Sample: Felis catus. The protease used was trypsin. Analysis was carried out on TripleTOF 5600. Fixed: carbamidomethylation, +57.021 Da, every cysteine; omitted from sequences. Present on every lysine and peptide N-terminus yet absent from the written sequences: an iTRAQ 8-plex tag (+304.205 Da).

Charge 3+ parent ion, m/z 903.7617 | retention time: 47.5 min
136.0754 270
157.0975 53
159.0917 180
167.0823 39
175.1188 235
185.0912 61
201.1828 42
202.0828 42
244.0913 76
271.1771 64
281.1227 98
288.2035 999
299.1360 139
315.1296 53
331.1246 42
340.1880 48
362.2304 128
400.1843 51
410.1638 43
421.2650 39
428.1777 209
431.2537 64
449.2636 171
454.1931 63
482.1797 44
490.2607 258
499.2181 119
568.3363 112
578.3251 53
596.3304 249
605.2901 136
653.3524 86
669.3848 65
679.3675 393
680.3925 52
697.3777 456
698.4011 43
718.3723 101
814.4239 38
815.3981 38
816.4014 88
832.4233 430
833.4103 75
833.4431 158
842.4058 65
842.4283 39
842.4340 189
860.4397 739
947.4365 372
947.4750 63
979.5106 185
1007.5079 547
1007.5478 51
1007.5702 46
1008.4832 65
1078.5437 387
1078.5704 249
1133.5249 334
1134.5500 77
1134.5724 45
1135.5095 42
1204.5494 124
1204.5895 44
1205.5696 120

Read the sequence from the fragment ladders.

The neutral mass calculated from the precursor m/z 903.7617 and charge 3+ is 2708.263 Da.

Here is the y series, read from the C-terminus and starting from water plus a proton (19.018):
y1 175.1188: +156.1010 = R
y2 288.2035: +113.0847 = L/I
y4 490.2607: +202.0572 = possibly D + S (order not shown)
y5 605.2901: +115.0294 = D
y6 718.3723: +113.0822 = L/I
y7 832.4233: +114.0510 = N
y8 947.4365: +115.0132 = D
y9 1133.5249: +186.0884 = W
y10 1204.5494: +71.0245 = A
Whole peptide (MH+) minus the last y ion: 1504.72 = a gap, left open

For the b series, read from the N-terminus and start from a proton (1.007):
b1 362.2304: +361.2231 = G with the terminal +304.21
b2 449.2636: +87.0332 = S
b3 596.3304: +147.0668 = F
b4 697.3777: +101.0473 = T
b5 860.4397: +163.0620 = Y
b6 1007.5079: +147.0682 = F
b7 1078.5437: +71.0358 = A

b 1078.5437 plus y 1204.5494 differs from the neutral mass plus two protons by 427.18 = a gap, left open

What the steps support is GSFTYFA[427.18 Da]AWDNLD[202.0572 Da]LR; they leave the rest open. Each L may be isoleucine.

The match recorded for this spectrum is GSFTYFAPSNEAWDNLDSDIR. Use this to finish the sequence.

- PSNE: calculated 427.170, observed 427.18
- SD: calculated 202.059, observed 202.0572
Its calculated mass is 2708.266 Da, and the precursor gives 2708.263.

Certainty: 0.99
Peak labels: 136.0754 imm. Y, 157.0975 internal-PS-CO, 159.0917 imm. W, 167.0823 internal-PS-H2O, 175.1188 y1+, 185.0912 internal-PS, 202.0828 internal-SN, 244.0913 internal-NE, 271.1771 y2-NH3+, 281.1227 internal-PSN-H2O, 288.2035 y2+, 299.1360 internal-PSN, 315.1296 internal-NEA, 331.1246 internal-SNE, 362.2304 b1+, 421.2650 a2+, 428.1777 internal-PSNE, 431.2537 b2-H2O+, 449.2636 b2+, 490.2607 y4+, 499.2181 internal-SFTY, 568.3363 a3+, 578.3251 b3-H2O+, 596.3304 b3+, 605.2901 y5+, 669.3848 a4+, 679.3675 b4-H2O+, 697.3777 b4+, 718.3723 y6+, 815.3981 y7-NH3+, 832.4233 y7+, 842.4340 b5-H2O+, 860.4397 b5+, 947.4365 y8+, 979.5106 a6+, 1007.5079 b6+, 1078.5437 b7+, 1133.5249 y9+, 1204.5494 y10+